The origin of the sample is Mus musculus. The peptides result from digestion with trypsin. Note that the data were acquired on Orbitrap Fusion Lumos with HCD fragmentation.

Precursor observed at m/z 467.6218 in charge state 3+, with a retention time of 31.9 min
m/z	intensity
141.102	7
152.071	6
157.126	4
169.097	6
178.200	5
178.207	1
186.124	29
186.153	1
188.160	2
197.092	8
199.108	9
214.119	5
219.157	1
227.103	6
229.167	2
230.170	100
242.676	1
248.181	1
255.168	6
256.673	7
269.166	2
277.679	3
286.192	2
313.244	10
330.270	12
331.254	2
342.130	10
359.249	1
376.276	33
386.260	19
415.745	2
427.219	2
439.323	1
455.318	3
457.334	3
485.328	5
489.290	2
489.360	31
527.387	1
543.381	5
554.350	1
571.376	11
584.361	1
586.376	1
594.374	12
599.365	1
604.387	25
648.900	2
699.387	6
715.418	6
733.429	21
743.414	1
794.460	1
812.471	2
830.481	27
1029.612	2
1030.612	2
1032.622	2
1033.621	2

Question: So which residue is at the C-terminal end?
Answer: Lysine, written K.

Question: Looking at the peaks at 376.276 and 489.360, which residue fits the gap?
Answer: Taking the difference yields 113.084, in agreement with leucine or isoleucine (L/I), residue mass 113.084.

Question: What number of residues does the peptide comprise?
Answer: 8 residues.

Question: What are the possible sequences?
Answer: NVK(tmt)PEDIK(tmt) 99%

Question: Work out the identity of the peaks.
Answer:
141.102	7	unknown
152.071	6	unknown
157.126	4	unknown
169.097	6	unknown
178.200	5	unknown
178.207	1	unknown
186.124	29	a2
186.153	1	unknown
188.160	2	unknown
197.092	8	b2-NH3
199.108	9	PE-CO internal
214.119	5	b2
219.157	1	unknown
227.103	6	PE internal
229.167	2	unknown
230.170	100	whole tag
242.676	1	unknown
248.181	1	unknown
255.168	6	unknown
256.673	7	unknown
269.166	2	unknown
277.679	3	b3-NH3²⁺
286.192	2	b3²⁺
313.244	10	unknown
330.270	12	unknown
331.254	2	unknown
342.130	10	PED internal
359.249	1	y1-NH3
376.276	33	y1
386.260	19	unknown
415.745	2	y5²⁺
427.219	2	unknown
439.323	1	unknown
455.318	3	K(tmt)P internal
457.334	3	VK(tmt) internal
485.328	5	unknown
489.290	2	unknown
489.360	31	y2
527.387	1	unknown
543.381	5	a3
554.350	1	b3-NH3
571.376	11	b3
584.361	1	K(tmt)PE internal
586.376	1	y3-H2O
594.374	12	y6²⁺
599.365	1	unknown
604.387	25	y3
648.900	2	unknown
699.387	6	K(tmt)PED internal
715.418	6	y4-H2O
733.429	21	y4
743.414	1	unknown
794.460	1	unknown
812.471	2	y5-H2O
830.481	27	y5
1029.612	2	unknown
1030.612	2	unknown
1032.622	2	unknown
1033.621	2	unknown

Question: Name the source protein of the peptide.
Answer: Mitochondrial-processing peptidase subunit alpha (Pmpca, Q9DC61), residues 470 to 477.

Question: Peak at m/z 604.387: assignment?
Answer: m/z 604.387: y3, the last 3 residues (DIK), charge 1+.

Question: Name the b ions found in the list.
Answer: b2 and b3.

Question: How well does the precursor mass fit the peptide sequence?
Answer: Using the theoretical m/z of 467.6220, one obtains an error of -0.3 ppm.